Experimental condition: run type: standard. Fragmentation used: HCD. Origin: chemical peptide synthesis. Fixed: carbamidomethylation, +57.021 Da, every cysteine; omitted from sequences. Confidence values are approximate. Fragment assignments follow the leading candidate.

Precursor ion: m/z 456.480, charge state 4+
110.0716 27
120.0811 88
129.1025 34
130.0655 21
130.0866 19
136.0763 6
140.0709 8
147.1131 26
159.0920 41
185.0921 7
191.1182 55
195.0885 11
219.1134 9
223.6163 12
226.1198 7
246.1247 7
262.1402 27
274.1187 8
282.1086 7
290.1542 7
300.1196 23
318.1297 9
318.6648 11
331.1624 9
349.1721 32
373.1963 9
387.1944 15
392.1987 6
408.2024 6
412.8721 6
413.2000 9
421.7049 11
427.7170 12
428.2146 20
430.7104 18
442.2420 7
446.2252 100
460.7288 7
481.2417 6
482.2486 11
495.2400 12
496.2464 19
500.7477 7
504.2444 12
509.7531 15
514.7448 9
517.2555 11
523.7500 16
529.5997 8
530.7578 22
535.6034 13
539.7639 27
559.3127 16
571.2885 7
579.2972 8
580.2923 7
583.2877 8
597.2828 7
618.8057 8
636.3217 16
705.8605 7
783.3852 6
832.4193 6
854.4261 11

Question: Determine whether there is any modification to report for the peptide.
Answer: No, nothing to report.

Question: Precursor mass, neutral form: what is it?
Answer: 1821.891 Da, found by subtracting 1.00728 from the m/z and multiplying the difference by 4.

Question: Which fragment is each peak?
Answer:
mz,ion
110.0716,H immonium
120.0811,F immonium
129.1025,y1-H2O
130.0866,y1-NH3
147.1131,y1
159.0920,W immonium
185.0921,internal PS
191.1182,a2
195.0885,internal GH
219.1134,b2
223.6163,y4++
246.1247,internal SW-CO
262.1402,y2
274.1187,internal SW
282.1086,internal PSD-H2O
300.1196,internal PSD
331.1624,y3-H2O
349.1721,y3
373.1963,y6++
408.2024,y7-NH3++
427.7170,b8++
428.2146,y4-H2O
442.2420,internal GRID
446.2252,y4
496.2464,b9++
530.7578,b10-H2O++
535.6034,y14+++
539.7639,b10++
559.3127,y5
705.8605,y12++
832.4193,y7
854.4261,b8

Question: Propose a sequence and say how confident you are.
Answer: AFGHGRIDHSWLPSDK (near certain, 99%)

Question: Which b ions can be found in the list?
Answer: b2, b8, b9 and b10.

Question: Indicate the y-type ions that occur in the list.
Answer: y1, y2, y3, y4, y5, y6, y7, y12 and y14.